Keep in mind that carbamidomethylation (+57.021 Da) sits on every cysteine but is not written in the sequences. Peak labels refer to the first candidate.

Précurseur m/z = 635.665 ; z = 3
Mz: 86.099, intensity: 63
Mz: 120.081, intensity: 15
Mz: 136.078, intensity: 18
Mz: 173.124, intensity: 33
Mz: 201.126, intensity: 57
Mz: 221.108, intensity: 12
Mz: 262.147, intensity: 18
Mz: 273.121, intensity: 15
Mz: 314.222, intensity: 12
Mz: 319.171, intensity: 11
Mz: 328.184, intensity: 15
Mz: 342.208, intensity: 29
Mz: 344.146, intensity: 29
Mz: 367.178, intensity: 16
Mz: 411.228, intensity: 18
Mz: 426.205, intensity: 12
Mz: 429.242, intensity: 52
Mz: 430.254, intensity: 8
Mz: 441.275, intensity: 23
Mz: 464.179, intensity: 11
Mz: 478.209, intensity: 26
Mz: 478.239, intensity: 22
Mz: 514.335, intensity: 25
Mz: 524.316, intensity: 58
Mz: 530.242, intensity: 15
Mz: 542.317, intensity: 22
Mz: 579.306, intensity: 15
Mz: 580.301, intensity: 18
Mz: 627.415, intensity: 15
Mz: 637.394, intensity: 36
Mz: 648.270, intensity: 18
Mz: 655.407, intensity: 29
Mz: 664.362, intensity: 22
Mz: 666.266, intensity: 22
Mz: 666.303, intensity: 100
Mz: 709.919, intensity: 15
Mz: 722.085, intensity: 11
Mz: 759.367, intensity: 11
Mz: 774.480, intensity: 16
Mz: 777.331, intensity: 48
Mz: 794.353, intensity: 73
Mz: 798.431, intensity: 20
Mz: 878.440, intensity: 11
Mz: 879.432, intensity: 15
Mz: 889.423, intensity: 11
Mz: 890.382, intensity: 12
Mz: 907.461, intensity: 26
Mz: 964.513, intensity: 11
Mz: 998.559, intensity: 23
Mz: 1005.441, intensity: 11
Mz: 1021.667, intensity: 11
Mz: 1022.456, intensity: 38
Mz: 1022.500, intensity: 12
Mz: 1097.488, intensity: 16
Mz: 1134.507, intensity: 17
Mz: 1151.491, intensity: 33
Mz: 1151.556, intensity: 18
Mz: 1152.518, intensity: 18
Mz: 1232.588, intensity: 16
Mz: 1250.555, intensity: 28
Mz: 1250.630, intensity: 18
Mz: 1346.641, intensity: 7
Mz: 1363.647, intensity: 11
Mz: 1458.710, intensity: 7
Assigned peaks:
  478.21 y_4
  666.30 y_6 +ST
  794.35 y_7 +Q
  1022.46 y_9 +DL
  1151.49 y_10 +E
  1250.56 y_11 +V
  1363.65 y_12 +I
  201.13 b_2 +TV
  429.24 b_4 +LD
  542.32 b_5 +L
  655.41 b_6 +I
  998.56 b_9 +VED
  777.33 y_7-NH3
  889.42 y_8-H2O
  1005.44 y_9-NH3
  1232.59 y_11-H2O
  1346.64 y_12-NH3
  1458.71 y_13-H2O
  411.23 b_4-H2O
  524.32 b_5-H2O
  637.39 b_6-H2O
  328.18 internal VLD
  344.15 internal VED
  86.10 L/I immonium
Leading candidate: TVLDLIVEDLQSTSEDK
Estimated confidence: 99%
Alternatives: none found
PTMs: none
Molecular formula: C81H137N19O33
Monoisotopic mass: 1903.9626 Da
Protein match: Protein virilizer homolog (VIRMA, Q69YN4)
Residues: 1198-1214
Neutral mass: 1903.973 Da

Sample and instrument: This sample is of Homo sapiens origin. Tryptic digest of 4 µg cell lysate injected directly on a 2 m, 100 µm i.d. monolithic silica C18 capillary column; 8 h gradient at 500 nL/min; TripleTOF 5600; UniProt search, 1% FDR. Protein digestion was performed with trypsin. For these measurements the instrument was TripleTOF 5600.